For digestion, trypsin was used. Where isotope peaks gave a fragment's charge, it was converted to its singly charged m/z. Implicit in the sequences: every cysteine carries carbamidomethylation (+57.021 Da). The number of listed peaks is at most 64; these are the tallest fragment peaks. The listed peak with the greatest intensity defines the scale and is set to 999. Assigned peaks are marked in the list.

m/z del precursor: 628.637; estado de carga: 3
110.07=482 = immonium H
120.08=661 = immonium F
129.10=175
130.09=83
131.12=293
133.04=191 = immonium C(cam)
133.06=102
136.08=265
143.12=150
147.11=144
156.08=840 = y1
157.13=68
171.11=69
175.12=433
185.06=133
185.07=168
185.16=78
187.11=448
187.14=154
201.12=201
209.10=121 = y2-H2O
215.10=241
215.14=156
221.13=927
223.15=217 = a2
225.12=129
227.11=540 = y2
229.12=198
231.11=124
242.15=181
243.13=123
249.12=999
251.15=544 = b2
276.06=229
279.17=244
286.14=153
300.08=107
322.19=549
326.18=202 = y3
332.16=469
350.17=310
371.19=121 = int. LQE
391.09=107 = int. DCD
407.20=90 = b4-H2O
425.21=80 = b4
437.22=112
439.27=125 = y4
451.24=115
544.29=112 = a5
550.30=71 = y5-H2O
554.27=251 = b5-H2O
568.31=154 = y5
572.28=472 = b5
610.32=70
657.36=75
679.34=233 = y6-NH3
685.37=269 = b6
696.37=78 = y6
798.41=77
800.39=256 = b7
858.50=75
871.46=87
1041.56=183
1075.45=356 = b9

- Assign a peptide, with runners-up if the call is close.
  HLSSFLDCDLQELVAH, probability 99%

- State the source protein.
  Proteasome subunit alpha type-1 (SFRICE_031615, A0A2H1WGV2, Spodoptera frugiperda), residues 205 to 220; the same sequence is also encoded elsewhere (other genes: 3).

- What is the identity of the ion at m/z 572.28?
  m/z 572.28 is labelled b5, which refers to the first 5 residues (HLSSF), charge 1+.